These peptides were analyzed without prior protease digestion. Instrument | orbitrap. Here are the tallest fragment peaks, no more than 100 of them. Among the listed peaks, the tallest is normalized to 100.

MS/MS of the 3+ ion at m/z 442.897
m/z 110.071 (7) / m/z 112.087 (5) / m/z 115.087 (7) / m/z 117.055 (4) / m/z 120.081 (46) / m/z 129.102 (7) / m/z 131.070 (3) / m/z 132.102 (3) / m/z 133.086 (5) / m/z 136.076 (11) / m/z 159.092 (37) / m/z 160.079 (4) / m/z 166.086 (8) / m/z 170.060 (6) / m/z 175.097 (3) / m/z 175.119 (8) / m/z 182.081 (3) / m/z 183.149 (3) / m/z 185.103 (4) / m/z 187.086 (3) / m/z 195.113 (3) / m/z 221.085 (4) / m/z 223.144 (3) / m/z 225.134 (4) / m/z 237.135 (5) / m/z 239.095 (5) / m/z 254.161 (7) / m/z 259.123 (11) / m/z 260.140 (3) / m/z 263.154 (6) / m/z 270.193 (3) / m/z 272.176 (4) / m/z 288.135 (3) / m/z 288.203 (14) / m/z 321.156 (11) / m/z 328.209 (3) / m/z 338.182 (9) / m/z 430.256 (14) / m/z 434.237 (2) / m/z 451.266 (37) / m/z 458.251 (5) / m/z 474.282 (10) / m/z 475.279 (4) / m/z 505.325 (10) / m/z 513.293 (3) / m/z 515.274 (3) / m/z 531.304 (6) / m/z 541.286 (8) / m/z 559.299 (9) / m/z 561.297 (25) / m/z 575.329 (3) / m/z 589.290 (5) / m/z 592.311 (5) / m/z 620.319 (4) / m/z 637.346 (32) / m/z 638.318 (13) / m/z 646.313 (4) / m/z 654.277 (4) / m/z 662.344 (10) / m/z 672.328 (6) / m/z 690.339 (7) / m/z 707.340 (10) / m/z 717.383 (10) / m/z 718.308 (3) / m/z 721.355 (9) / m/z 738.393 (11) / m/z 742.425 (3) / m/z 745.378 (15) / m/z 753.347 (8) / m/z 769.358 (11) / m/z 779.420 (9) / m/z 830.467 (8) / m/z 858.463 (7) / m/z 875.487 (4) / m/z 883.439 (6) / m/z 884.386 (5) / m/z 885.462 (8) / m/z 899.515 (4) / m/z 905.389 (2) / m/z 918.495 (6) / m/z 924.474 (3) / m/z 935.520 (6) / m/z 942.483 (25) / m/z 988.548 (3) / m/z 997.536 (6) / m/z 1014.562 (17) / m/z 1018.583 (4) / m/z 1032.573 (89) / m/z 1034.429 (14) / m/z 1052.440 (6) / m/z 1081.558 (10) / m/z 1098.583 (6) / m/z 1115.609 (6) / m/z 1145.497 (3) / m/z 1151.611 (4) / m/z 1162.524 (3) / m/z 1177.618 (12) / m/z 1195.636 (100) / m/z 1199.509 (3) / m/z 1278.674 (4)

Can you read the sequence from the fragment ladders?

The neutral mass calculated from the precursor m/z 442.897 and charge 3+ is 1325.669 Da.

Reading the y ions from the C-terminus, with water plus a proton (19.018) as the start:
y1 182.081: +163.063 = Y
y2 338.182: +156.101 = R
y3 451.266: +113.084 = L/I
y4 637.346: +186.080 = W
y5 738.393: +101.047 = T
y6 885.462: +147.069 = F
y7 942.483: +57.021 = G
y8 1098.583: +156.100 = R
y9 1195.636: +97.053 = P
Between the last y ion and the whole peptide (MH+): 131.04 = M

b ladder from the N-terminus, baseline proton = 1.007:
b 589.290: +588.283 = an open gap
b 690.339: +101.049 = T

The assignment is MPRGFTWLRY, and calculation gives its mass as 1325.670 Da. The masses do not tell L from I, so that choice is not read from the ladders.

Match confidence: 0.99
Identified fragments: 182.081 (y1), 338.182 (y2), 451.266 (y3), 637.346 (y4), 738.393 (y5), 885.462 (y6), 942.483 (y7), 1098.583 (y8), 1195.636 (y9), 589.290 (b5), 690.339 (b6), 321.156 (y2-17), 434.237 (y3-17), 620.319 (y4-17), 924.474 (y7-18), 1081.558 (y8-17), 541.286 (y8-17(2+)), 1177.618 (y9-18), 672.328 (b6-18), 561.297 (a5), 662.344 (a6), 254.161 (internal PR), 260.140 (internal TW-28), 270.193 (internal LR), 288.135 (internal TW), 458.251 (internal PRGF), 559.299 (internal PRGFT), 745.378 (internal PRGFTW), 112.087 (imm R-17), 120.081 (imm F), 136.076 (imm Y), 159.092 (imm W)